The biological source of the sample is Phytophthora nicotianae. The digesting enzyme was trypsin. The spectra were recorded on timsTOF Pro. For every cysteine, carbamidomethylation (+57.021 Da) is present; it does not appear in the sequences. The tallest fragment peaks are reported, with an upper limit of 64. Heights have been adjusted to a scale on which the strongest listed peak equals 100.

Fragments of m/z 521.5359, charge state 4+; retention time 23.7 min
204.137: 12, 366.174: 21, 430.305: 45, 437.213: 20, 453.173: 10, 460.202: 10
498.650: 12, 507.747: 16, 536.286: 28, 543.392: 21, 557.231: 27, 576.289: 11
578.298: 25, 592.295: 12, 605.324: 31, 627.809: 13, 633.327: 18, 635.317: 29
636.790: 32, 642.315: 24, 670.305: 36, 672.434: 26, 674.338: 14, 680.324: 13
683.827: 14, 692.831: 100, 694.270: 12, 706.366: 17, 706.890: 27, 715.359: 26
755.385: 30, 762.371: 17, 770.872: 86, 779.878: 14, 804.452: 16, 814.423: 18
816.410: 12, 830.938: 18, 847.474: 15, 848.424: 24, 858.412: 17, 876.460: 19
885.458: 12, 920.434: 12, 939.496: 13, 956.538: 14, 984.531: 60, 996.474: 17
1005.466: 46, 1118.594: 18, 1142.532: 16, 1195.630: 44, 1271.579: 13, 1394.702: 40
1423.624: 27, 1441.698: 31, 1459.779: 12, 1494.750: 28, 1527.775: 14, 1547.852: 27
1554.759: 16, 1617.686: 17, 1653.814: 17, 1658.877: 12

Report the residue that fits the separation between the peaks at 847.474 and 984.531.
Observed difference: 137.057. Matching residue: histidine (H). Residue mass: 137.059.

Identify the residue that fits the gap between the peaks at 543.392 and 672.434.
Between the peaks lies a gap of 129.042, matching glutamate (E), for which the residue mass is 129.043.

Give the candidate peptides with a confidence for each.
  VAVHEPTLHPNSEELIIGK: 99%

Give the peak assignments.
m/z 204.137: y2
m/z 430.305: y4
m/z 543.392: y5
m/z 672.434: y6
m/z 1547.852: y14
m/z 605.324: y16³⁺
m/z 536.286: b5
m/z 847.474: b8
m/z 984.531: b9
m/z 1195.630: b11
m/z 770.872: b14²⁺
m/z 1658.877: y15-H2O
m/z 762.371: b14-NH3²⁺
m/z 956.538: a9
m/z 670.305: internal-PNSEEL

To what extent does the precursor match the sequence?
Calculated m/z 521.5350 implies an error of +1.7 ppm.

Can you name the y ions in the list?
y2, y4, y5, y6, y14 and y16.

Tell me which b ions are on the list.
b5, b8, b9, b11 and b14.

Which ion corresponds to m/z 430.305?
m/z 430.305 is due to y4, that is, the last 4 residues (IIGK), charge 1+.